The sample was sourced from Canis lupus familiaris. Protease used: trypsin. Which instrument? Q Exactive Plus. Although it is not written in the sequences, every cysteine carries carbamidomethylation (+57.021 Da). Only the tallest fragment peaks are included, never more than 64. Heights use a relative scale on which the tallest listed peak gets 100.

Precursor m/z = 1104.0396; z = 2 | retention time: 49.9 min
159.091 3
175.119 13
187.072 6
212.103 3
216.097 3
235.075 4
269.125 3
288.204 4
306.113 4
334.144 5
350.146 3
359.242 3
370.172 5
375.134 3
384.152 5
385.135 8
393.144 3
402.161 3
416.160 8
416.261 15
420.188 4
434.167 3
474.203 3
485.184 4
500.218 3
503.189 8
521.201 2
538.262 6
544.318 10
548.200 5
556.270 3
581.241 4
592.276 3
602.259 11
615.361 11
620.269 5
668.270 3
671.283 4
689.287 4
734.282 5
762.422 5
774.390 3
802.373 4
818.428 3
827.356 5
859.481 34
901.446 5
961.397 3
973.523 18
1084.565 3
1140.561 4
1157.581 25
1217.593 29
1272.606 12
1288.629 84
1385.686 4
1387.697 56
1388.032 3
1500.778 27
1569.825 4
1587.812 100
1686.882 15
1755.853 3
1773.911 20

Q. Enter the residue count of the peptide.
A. Number of residues: 22.

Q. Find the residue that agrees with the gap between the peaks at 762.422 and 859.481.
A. Observed difference: 97.059. Matching residue: proline (P). Residue mass: 97.053.

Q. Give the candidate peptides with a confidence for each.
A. GAGTM[+15.9949]SVSLVADENPFAQGALR
P(correct): 99%

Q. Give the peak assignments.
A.
175.119,y1+
187.072,internal AD
212.103,internal NP
235.075,internal M[+15.9949]S
269.125,b4-H2O+
288.204,y2+
306.113,internal GTM[+15.9949]
334.144,internal M[+15.9949]SV
359.242,y3+
370.172,b5-CH4SO+
393.144,internal GTM[+15.9949]S
416.160,b5-H2O+
416.261,y4+
434.167,b5+
503.189,b6-H2O+
521.201,b6+
544.318,y5+
556.270,b7-CH4SO+
592.276,a7+
602.259,b7-H2O+
615.361,y6+
620.269,b7+
689.287,b8-H2O+
762.422,y7+
802.373,b9-H2O+
859.481,y8+
901.446,b10-H2O+
973.523,y9+
1084.565,y10-H2O+
1217.593,y11+
1288.629,y12+
1387.697,y13+
1500.778,y14+
1587.812,y15+
1686.882,y16+
1773.911,y17+

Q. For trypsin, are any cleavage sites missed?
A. Missed sites: 0.

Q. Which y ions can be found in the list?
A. y1, y2, y3, y4, y5, y6, y7, y8, y9, y11, y12, y13, y14, y15, y16 and y17.

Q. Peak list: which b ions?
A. b5, b6 and b7.